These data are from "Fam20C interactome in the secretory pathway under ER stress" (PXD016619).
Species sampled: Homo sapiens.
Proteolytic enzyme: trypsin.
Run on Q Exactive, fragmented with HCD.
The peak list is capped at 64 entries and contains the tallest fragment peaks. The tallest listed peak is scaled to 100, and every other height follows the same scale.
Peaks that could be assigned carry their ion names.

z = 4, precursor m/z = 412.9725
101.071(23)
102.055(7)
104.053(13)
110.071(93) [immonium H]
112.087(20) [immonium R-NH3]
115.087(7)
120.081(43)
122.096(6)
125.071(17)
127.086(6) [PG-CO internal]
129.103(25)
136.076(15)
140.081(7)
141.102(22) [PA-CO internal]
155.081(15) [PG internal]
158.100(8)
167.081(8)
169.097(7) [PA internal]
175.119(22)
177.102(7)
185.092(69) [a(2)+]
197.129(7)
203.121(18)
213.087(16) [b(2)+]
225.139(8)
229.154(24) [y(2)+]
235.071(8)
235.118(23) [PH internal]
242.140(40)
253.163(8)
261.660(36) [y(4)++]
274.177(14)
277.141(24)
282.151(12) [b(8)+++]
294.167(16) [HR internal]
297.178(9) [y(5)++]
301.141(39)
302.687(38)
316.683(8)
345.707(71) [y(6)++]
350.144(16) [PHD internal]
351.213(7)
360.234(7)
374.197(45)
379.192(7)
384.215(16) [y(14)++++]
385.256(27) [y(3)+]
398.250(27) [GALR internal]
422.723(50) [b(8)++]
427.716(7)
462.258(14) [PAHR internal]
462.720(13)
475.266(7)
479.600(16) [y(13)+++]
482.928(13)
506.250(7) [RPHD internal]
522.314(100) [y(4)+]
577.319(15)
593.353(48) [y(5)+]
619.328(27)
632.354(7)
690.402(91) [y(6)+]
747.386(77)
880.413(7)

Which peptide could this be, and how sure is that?
DPGALRPHDPAHRPL (confidence 0.99)